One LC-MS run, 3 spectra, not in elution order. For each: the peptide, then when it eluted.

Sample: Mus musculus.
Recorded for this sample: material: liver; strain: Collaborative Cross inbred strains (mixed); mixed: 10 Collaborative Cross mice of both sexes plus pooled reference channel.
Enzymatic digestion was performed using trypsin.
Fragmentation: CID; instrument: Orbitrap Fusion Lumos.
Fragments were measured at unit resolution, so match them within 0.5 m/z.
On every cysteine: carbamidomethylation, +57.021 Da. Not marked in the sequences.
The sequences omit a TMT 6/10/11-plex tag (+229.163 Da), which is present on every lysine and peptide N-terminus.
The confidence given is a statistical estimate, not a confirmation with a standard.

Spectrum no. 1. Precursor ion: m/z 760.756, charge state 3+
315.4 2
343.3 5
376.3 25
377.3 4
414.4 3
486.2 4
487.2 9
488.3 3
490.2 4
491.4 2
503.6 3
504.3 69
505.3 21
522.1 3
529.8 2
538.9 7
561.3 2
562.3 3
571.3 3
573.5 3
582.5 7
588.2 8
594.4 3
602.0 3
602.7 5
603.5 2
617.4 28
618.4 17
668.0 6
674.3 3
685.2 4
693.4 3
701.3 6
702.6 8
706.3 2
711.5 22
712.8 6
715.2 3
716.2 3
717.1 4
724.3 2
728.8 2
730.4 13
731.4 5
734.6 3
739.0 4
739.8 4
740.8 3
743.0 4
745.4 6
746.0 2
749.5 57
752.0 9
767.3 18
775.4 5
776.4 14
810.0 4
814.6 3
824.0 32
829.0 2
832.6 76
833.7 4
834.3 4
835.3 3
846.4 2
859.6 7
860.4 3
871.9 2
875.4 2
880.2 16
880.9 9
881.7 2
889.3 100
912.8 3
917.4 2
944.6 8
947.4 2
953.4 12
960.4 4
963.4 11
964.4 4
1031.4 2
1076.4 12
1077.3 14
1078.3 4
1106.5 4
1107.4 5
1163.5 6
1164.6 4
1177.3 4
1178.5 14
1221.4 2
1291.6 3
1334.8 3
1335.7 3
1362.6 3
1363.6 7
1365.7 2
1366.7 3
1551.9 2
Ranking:
  LFSQEELSGNSELIQK - 99%
Labelled peaks: 343.3 b1 | 376.3 y1 | 377.3 y1 iso1 | 487.2 y2-NH3 | 488.3 y2-NH3 iso1 | 490.2 b2 | 504.3 y2 | 505.3 y2 iso1 | 617.4 y3 | 702.6 b11-H2O^2+ | 711.5 b11^2+ | 730.4 y4 | 731.4 y4 iso1 | 767.3 b12-H2O^2+ or b12-NH3^2+ | 832.6 b13^2+ | 834.3 b5 | 835.3 b5 iso1 | 859.6 y5 | 860.4 y5 iso1 | 880.2 b14-H2O^2+ | 889.3 b14^2+ | 953.4 b15^2+ | 963.4 b6 | 964.4 b6 iso1 | 1076.4 b7 | 1163.5 b8 | 1164.6 b8 iso1
RT (min): 67.3

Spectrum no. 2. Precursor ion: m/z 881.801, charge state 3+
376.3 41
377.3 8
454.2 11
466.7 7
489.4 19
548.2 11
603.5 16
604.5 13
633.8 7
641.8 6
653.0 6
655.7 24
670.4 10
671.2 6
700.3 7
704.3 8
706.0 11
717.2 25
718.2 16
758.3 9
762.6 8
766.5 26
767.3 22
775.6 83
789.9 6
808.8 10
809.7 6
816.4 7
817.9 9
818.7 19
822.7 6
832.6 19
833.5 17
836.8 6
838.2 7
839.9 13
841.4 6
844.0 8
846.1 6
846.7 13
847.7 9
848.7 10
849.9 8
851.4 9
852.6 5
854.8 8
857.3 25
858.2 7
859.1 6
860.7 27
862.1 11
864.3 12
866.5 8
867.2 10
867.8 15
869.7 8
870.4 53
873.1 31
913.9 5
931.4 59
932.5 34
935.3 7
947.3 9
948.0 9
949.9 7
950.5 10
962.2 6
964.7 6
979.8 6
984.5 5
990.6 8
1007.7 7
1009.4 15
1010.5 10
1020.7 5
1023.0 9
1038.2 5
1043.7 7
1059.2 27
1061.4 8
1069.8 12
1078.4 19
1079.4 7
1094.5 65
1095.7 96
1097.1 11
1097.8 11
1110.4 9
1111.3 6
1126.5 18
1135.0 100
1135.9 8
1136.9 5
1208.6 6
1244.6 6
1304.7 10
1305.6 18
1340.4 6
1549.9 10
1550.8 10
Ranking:
  PMVFAGVYPIDQSEYNNLK - 99%
Labelled peaks: 376.3 y1 | 377.3 y1 iso1 | 489.4 y2 | 603.5 y3 | 653.0 b10^2+ | 670.4 y9^2+ | 704.3 b4 | 775.6 y11^2+ | 817.9 b13^2+ | 832.6 b6 | 857.3 y12^2+ | 931.4 b7 | 932.5 b7 iso1 | 935.3 y14^2+ | 1009.4 y6 | 1010.5 y6 iso1 | 1078.4 b17^2+ or y7-H2O | 1094.5 b8 | 1135.0 b18^2+ | 1304.7 b10 | 1549.9 y11 | 1550.8 y11 iso1
RT (min): 96.1

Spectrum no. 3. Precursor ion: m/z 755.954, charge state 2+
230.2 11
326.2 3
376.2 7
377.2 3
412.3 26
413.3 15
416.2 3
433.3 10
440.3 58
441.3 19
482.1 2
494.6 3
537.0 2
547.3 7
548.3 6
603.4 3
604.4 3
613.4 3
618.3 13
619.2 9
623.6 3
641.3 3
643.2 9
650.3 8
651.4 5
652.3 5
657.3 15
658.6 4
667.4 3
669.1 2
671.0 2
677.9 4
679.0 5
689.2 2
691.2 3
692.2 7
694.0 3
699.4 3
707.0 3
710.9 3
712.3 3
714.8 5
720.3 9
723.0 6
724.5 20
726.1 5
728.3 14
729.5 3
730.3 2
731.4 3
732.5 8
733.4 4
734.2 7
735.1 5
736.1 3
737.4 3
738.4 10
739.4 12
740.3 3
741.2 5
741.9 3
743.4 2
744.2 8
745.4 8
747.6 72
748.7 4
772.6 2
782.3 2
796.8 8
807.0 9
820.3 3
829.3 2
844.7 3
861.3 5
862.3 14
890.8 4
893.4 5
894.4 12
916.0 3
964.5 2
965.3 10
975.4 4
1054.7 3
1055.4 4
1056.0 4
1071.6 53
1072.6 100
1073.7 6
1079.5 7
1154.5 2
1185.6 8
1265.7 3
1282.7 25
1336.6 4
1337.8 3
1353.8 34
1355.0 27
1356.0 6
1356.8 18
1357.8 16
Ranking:
  PLPINEANGK - 99%
Labelled peaks: 376.2 y1 | 412.3 a2 | 416.2 y2-NH3 | 433.3 y2 | 440.3 b2 | 441.3 b2 iso1 | 547.3 y3 | 618.3 y4 | 893.4 b6 | 964.5 b7 | 1071.6 y8
RT (min): 14.9